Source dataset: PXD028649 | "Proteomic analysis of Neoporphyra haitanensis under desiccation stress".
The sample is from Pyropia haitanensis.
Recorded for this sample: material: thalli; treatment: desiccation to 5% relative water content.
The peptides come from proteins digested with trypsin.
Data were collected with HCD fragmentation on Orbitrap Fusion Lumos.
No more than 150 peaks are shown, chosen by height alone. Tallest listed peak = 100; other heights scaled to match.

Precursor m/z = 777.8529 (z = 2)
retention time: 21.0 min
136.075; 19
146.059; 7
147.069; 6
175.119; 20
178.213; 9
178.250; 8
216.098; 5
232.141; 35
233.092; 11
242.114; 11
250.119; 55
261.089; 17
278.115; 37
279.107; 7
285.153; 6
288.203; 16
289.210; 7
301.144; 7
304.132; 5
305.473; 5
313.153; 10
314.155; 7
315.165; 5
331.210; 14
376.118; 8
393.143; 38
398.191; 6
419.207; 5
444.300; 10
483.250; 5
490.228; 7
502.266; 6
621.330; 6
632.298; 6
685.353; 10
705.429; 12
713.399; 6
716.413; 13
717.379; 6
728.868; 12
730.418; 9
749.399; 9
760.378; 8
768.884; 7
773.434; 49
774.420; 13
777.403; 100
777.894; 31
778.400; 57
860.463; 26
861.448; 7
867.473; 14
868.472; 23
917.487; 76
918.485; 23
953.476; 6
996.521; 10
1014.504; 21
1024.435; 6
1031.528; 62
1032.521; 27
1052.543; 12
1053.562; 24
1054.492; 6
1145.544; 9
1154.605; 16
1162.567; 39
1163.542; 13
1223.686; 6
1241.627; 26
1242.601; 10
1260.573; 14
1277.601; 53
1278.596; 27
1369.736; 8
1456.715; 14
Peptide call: GGYDMNGSGGNTLVGR, secure, 99%
Modified residues: none; Molecular formula: C62H99N21O24S; Monoisotopic mass: 1553.6893 Da; Precursor mass error: +1.3 ppm; Matched intensity: 48%; Bonds covered: 11 of 15; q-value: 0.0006; From protein: Uncharacterized protein (I4F81_005570, A0ACC3BYQ3); Residues: 42-57; Measured neutral mass: 1553.691 Da; Specificity: one end was not made by the enzyme; Residues whose order the peaks leave open: G1-Y3, G10-T12
Assigned peaks: 917.49 is y10, 1031.53 is y11, 250.12 is a3, 1277.60 is y13, 773.43 is y8, 1162.57 is y12, 393.14 is b4, 278.12 is b3, 232.14 is y2, 1278.60 is y13 13C, 860.46 is y9, 918.49 is y10 13C, 1014.50 is y11-NH3, 175.12 is y1, 136.08 is imm Y, 331.21 is y3, 1260.57 is y13-NH3, 716.41 is y7, 444.30 is y4, 1145.54 is y12-NH3, 216.10 is int(NT)